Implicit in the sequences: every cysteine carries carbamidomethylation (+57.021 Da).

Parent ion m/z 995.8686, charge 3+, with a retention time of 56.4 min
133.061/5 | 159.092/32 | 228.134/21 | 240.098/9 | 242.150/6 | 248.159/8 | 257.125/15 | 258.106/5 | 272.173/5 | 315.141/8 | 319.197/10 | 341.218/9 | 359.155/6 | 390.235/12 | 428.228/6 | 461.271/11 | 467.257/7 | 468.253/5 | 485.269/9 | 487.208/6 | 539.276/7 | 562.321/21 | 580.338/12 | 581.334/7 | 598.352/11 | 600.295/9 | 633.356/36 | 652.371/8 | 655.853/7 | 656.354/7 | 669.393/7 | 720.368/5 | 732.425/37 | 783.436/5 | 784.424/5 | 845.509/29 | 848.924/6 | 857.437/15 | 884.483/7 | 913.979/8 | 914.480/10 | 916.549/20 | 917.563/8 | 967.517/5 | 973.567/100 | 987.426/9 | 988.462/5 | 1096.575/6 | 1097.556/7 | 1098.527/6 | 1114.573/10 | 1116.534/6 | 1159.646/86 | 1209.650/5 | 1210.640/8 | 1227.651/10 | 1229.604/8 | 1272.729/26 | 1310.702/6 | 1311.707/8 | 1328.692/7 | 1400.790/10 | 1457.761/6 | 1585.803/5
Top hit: LNLGSIANTTELTEQQLWGALVATAAATK
Confidence: 99%
PTMs: none
Molecular formula: C131H217N35O44
Monoisotopic mass: 2984.5819 Da
Precursor error: +0.7 ppm
Explained intensity: 76%
Backbone bonds with an ion: 22 of 28
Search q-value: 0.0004
Precursor neutral mass: 2984.584 Da
Order taken from the database: L1-N2, G4-S5, T10-E11, T13-Q15, T28-K29
Marked peaks: y11 973.567 | y12 1159.646 | y8 732.425 | y7 633.356 | imm(W) 159.092 | y9 845.509 | y13 1272.729 | b2 228.134 | y6 562.321 | y10 916.549 | internal QQ 257.125 | y4 390.235 | b6 598.352 | y5 461.271 | b12 1227.651 | y14 1400.790 | y3 319.197 | b11 1114.573 | b5 485.269 | b3 341.218 | b13-H2O 13C 1311.707 | b12-NH3 1210.640 | y2 248.159 | b7-NH3 652.371 | b5-H2O 467.257 | b9 884.483 | b6-NH3 581.334 | b7 669.393 | b11-NH3 1097.556 | internal QL 242.150 | internal TEQ 359.155 | b13-H2O 1310.702 | internal QLW 428.228 | b8 783.436 | b15 1585.803 | b12-H2O 1209.650 | b10-H2O 967.517

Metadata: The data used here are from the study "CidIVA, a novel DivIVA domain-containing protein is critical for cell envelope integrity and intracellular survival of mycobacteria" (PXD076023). The sample: organism: Mycobacterium smegmatis; material: cell lysate immunoprecipitate; treatment: anti-FLAG pull-down; time: 12 h growth. Protease: trypsin. Fragmentation: HCD; instrument: orbitrap.